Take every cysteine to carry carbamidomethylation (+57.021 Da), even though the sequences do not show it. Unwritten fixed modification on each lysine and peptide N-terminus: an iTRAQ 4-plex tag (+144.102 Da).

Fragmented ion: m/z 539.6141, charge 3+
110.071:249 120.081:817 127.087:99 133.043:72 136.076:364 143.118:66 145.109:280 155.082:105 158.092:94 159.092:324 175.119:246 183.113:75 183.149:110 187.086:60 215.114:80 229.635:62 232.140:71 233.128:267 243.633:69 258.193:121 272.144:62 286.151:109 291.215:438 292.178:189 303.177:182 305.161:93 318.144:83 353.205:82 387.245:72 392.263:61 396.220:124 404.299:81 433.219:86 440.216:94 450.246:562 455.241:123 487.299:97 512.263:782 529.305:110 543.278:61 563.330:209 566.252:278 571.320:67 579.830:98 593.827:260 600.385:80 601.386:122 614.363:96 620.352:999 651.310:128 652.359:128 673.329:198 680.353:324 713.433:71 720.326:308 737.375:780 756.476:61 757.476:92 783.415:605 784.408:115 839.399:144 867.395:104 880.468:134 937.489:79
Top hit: FYGPAGPYGIFAGR
Confidence: 99%
PTMs: only the fixed ones; Mass error: -4.0 ppm; Intensity explained: 60%; Cleavages seen: 12 of 13; Protein: Membrane-associated progesterone receptor component 2 (Pgrmc2, Q80UU9); Residues: 130-143; Measured neutral mass: 1615.820 Da
Fragment matches: 120.081: immonium F | 127.087: int GP-CO | 136.076: immonium Y | 145.109: cleaved tag | 155.082: int GP | 158.092: y(1)-NH3 | 175.119: y(1) | 215.114: y(2)-NH3 | 232.140: y(2) | 286.151: y(3)-NH3 | 292.178: b(1) | 303.177: y(3) | 318.144: int YGP | 433.219: y(4)-NH3 | 450.246: y(4) | 455.241: b(2) | 512.263: b(3) | 563.330: y(5) | 620.352: y(6) | 652.359: a(5) | 680.353: b(5) | 737.375: b(6) | 783.415: y(7) | 880.468: y(8) | 937.489: y(9)

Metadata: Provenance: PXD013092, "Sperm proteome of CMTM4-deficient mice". Sample origin: Mus musculus. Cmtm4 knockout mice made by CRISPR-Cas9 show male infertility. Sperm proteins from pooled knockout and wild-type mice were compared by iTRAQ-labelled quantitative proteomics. Sample details: material: sperm; itraq mix: Cmtm4 knockout and wild type. Digestion was done with trypsin. Data acquired on Q Exactive.